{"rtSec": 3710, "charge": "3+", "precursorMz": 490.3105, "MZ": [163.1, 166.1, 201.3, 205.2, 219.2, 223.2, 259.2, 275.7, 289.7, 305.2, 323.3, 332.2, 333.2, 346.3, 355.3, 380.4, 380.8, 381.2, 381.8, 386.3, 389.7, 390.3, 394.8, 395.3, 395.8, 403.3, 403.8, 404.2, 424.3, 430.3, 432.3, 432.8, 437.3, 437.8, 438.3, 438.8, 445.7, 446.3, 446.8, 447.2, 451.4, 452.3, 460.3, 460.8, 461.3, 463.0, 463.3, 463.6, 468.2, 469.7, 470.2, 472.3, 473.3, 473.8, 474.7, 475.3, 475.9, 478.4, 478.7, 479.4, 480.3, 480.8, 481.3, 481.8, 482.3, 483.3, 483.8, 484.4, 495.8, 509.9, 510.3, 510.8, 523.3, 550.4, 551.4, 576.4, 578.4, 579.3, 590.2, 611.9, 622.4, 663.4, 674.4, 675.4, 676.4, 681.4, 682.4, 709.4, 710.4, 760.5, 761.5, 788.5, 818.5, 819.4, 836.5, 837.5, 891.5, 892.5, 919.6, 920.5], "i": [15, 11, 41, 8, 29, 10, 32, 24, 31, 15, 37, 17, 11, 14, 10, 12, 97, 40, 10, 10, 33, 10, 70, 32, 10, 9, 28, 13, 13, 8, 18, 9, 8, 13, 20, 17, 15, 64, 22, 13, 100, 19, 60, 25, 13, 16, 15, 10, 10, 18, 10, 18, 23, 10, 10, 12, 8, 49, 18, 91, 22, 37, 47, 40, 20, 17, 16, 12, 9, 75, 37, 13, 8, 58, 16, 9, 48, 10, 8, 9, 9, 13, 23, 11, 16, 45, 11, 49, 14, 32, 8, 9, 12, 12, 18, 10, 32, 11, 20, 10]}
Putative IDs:
1) [+304.2054]-TTAIVEVK[+304.2054] (good)
Calculated mass: 1467.9122 Da; Bond coverage: 5 of 7; From protein: Bridge-like lipid transfer protein family member 1 (Bltp1, F1LVK0); Location: 1615-1622; Protein's organism: Rattus norvegicus; Precursor neutral mass: 1467.910 Da
Annotated peaks: 451.4 = y1+, 550.4 = y2+, 389.7 = y4++, 891.5 = y5+, 446.3 = y5++, 481.8 = y6++, 578.4 = b3+, 346.3 = b4++, 919.6 = b6+, 460.3 = b6++, 509.9 = b7++, 437.3 = y5-H2O++, 523.3 = y7-H2O++, 479.4 = a2+, 452.3 = y1+ isotope, 551.4 = y2+ isotope, 579.3 = b3+ isotope, 892.5 = y5+ isotope, 920.5 = b6+ isotope

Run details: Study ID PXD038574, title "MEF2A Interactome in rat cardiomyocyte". Material from Rattus norvegicus was analysed. Recorded for this sample: strain: Sprague Dawley; material: primary neonatal cardiomyocytes; treatment: anti-Flag immunoprecipitation; medium: DMEM/F12 with 10% fetal bovine serum; mixed conditions: 3 Flag-MEF2A transfected and 3 non-transfected control IPs. Proteolysis: trypsin. The instrument was Orbitrap Fusion, and the fragmentation method was CID. The fragment scans are low resolution (about ±0.5 m/z).